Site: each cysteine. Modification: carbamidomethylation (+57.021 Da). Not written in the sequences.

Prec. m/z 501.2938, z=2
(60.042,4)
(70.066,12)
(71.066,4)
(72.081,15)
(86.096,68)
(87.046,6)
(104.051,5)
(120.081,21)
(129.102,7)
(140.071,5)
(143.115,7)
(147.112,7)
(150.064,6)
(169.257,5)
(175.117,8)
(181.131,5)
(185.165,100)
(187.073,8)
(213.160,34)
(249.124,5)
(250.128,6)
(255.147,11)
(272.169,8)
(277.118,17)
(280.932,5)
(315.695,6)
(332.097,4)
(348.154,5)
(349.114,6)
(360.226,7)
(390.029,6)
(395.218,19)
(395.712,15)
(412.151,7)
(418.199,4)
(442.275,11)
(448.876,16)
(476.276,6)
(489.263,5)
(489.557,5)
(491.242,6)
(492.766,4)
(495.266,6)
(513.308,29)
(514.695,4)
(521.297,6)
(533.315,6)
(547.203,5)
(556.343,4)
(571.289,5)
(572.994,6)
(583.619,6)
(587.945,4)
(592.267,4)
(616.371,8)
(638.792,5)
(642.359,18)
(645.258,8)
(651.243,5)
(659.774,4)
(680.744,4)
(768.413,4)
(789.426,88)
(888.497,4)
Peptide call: IVFEAGIPR
Est. probability: 99%
Other candidates: none in contention
Calculated mass: 1000.5706 Da
Precursor mass error: +2.5 ppm
Matched intensity: 65%
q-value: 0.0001
Residues the ladder does not order: G6-I7
Assigned peaks:
imm P 70.066
imm V 72.081
imm L/I 86.096
imm F 120.081
y1 175.117
a2 185.165
b2 213.160
internal FE-CO 249.124
y2-NH3 255.147
y2 272.169
internal FE 277.118
internal FEA 348.154
b3 360.226
y7++ 395.218
y4 442.275
b4 489.263
y5 513.308
y6 642.359
y7 789.426
y8 888.497

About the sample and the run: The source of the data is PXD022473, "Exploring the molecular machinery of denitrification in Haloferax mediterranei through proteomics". Sample species: Haloferax mediterranei ATCC 33500. Experimental condition: strain: R-4 (ATCC 33500); material: membrane fraction (detergent micelles); genotype: wild type; treatment: anaerobic with 50 mM nitrate (denitrifying); time: 6 days anaerobic incubation; medium: 20% salt water with 0.5% yeast extract; extract: Triton X-100 solubilised membrane proteins; method: reversed-phase peptide LC, positive ESI QTOF, Auto MS/MS. The protein sample was treated with trypsin for digestion. Fragmentation was done with CID.